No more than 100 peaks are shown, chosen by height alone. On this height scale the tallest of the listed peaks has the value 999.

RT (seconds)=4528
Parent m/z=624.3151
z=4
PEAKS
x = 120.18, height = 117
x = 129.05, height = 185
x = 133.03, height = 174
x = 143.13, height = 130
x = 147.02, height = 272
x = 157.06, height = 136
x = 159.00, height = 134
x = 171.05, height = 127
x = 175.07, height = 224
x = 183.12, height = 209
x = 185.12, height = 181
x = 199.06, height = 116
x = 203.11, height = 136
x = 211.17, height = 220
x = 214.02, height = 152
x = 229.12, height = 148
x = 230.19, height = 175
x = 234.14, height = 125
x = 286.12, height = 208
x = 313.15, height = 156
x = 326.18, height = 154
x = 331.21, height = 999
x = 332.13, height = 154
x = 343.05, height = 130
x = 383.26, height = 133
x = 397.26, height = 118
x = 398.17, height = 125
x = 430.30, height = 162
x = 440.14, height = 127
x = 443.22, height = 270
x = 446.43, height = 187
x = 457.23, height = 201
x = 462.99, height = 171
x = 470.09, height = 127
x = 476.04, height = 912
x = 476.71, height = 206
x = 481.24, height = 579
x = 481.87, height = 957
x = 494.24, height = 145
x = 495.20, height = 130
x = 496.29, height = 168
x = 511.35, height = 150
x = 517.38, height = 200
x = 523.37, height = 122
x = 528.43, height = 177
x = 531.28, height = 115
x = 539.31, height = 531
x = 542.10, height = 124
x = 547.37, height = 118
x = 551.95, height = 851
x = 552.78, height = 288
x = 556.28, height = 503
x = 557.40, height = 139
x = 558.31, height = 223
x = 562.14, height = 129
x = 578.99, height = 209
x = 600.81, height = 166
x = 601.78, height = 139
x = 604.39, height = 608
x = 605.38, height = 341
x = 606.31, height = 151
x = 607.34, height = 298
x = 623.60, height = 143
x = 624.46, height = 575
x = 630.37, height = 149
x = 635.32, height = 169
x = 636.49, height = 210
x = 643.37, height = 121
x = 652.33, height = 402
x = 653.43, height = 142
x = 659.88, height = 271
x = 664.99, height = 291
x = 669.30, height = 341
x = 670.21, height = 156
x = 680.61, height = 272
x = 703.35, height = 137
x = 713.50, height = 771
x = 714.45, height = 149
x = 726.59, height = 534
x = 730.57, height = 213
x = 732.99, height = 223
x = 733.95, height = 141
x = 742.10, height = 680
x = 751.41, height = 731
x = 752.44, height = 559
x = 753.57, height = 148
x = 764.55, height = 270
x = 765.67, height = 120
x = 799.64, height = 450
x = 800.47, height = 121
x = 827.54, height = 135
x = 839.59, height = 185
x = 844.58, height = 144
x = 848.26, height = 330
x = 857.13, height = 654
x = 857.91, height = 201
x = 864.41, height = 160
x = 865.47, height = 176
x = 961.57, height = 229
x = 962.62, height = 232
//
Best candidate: LNDNVLIDN(+0.98)GPGAGHWFDKVPSK
Conf.: 95%
Modifications: deamidation on N9
Molecular formula: C112H168N30O35
Precursor mass error: +1.0 ppm
Explained intensity: 29%
Cleavages seen: 15 of 22
Protein: 2,3,4,5-tetrahydropyridine-2,6-dicarboxylate N-succinyltransferase (dapD, A0A7Y7QYW9)
Precursor neutral mass: 2493.231 Da
Residues the ladder does not order: L1-D3, A13-D18
Matched peaks:
- 120.18: imm. F
- 147.02: y1
- 159.00: imm. W
- 234.14: y2
- 331.21: y3
- 343.05: b3
- 430.30: y4
- 457.23: b4
- 476.04: y13^3
- 556.28: b5
- 557.40: b5+i
- 558.31: y5
- 636.49: y11^2
- 664.99: y12^2
- 669.30: b6
- 670.21: b6+i
- 713.50: y13^2
- 742.10: y14^2
- 799.64: y15^2
- 857.13: y16^2

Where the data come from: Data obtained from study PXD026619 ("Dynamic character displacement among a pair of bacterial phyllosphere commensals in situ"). Organisms in this study: Rhizobium sp. Leaf68 and Sphingomonas sp. Leaf257. Digested with trypsin. Setup: Orbitrap Fusion, HCD. Fragments were measured at unit resolution, so match them within 0.5 m/z.